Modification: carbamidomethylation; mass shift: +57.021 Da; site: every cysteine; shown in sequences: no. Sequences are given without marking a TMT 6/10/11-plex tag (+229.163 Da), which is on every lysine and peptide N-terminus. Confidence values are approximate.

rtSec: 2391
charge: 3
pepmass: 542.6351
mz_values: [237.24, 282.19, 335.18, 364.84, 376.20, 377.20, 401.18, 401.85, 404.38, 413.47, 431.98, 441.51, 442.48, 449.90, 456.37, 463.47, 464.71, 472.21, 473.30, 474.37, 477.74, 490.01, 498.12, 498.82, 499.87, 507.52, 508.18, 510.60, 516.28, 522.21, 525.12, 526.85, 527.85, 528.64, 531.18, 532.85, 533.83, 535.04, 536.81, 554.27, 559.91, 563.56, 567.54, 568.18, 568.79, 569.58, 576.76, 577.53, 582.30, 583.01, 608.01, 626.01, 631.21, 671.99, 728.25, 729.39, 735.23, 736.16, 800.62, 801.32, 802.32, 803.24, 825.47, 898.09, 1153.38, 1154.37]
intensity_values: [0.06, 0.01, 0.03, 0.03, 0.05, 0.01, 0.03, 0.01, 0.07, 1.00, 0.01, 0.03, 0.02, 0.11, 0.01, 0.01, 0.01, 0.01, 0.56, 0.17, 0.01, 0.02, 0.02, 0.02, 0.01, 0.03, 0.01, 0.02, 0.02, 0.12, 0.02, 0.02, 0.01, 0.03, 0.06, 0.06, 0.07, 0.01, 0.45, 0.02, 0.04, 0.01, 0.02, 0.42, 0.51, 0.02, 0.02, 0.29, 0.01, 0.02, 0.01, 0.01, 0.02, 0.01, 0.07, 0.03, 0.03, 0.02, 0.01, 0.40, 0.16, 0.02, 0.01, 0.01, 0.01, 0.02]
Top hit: QAENEPPSAPK (confidence 0.99)
Modified residues: only the fixed ones; Chemical formula: C65[13C]8H118N16[15N]2O23; Precursor error: +0.5 ppm; Intensity explained: 72%; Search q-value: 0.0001; Protein: Secretogranin-2 (Scg2, Q03517); Protein positions: 122-132; Precursor neutral mass: 1624.883 Da; Residues the ladder does not order: Q1-E5, S8-A9
Annotated peaks: 237.24 (y2++), 364.84 (y5++), 376.20 (y1+), 377.20 (y1+ isotope), 404.38 (y6-H2O++), 413.47 (y6++), 449.90 (b6++), 473.30 (y2+), 474.37 (y2+ isotope), 532.85 (b8-H2O++), 536.81 (p-H2O+++), 568.18 (b9-H2O++), 577.53 (b9++), 631.21 (y4+), 728.25 (y5+), 729.39 (y5+ isotope), 801.32 (b5+), 802.32 (b5+ isotope)

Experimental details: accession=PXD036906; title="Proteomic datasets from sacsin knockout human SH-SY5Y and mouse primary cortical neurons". The analysed material came from Mus musculus. Proteolysis: trypsin. Acquired with CID fragmentation. Fragments were measured at unit resolution, so match them within 0.5 m/z.